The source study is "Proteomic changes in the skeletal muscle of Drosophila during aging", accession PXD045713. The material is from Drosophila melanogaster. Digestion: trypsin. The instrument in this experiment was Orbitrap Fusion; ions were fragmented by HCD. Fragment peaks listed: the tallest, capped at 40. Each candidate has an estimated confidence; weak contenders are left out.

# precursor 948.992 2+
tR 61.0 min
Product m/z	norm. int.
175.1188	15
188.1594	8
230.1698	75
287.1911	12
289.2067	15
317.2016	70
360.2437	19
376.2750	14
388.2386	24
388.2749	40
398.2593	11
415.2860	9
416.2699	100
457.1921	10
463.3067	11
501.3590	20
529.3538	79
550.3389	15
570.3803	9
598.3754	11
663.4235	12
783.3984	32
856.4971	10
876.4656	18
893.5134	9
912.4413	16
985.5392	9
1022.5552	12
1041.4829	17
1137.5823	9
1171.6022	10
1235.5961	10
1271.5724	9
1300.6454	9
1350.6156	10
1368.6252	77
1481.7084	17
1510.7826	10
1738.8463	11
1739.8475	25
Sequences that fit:
  (+229.16)-SVLPTEEEGLTSYSR | confident
Mods: a TMT 6/10/11-plex tag on the N-terminus; Calculated mass: 1895.9679 Da; Share of listed intensity explained: 72%; Protein's organism: Drosophila melanogaster; Precursor neutral mass: 1895.969 Da
Ion assignments:
- 175.12: y1
- 783.40: y7
- 912.44: y8
- 1041.48: y9
- 1271.57: y11
- 1368.63: y12
- 1481.71: y13
- 317.20: b1
- 416.27: b2
- 529.35: b3
- 856.50: b6
- 985.54: b7
- 1171.60: b9
- 1350.62: y12-H2O
- 398.26: b2-H2O
- 289.21: a1
- 388.27: a2
- 501.36: a3
- 457.19: internal-PTEE
- 230.17: tag ion